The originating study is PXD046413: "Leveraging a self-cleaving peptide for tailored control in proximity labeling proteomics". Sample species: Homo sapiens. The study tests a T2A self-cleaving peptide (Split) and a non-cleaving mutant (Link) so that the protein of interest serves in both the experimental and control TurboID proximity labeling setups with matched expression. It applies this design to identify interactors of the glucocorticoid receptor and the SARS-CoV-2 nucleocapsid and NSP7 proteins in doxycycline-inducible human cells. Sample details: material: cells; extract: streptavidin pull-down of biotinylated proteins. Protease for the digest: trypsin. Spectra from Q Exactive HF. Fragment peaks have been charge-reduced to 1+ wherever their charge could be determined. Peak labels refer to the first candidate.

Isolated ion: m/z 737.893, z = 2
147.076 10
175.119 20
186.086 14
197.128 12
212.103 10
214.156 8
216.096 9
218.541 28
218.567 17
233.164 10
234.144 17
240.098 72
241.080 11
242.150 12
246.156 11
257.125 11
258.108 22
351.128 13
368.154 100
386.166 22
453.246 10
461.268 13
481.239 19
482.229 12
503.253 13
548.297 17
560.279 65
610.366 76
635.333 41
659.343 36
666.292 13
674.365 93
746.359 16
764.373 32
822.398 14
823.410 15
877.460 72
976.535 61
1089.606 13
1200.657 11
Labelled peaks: 234.144 is y2 | 461.268 is y5 | 548.297 is y6 | 635.333 is y7 | 764.373 is y8 | 877.460 is y9 | 976.535 is y10 | 1089.606 is y11 | 258.108 is b2 | 386.166 is b3 | 746.359 is y8-18 | 1200.657 is y12-17 | 240.098 is b2-18 | 241.080 is b2-17 | 368.154 is b3-18 | 481.239 is b4-18 | 482.229 is b4-17 | 823.410 is b7-17 | 214.156 is internal-QI-28 | 242.150 is internal-QI | 257.125 is internal-QQ
Candidate peptides:
* EQQIVIQ(deam)SSGGLSK (prob. 99%)
PTMs: deamidation on Q7; Elemental formula: C62H107N17O24; Calculated monoisotopic mass: 1473.7675 Da; Intensity explained: 56%; Cleavages seen: 9 of 13; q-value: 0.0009; From protein: Stress-70 protein, mitochondrial (HSPA9, P38646); Taxon: Homo sapiens; Order taken from the database: E1-Q2, G10-L12, S13-K14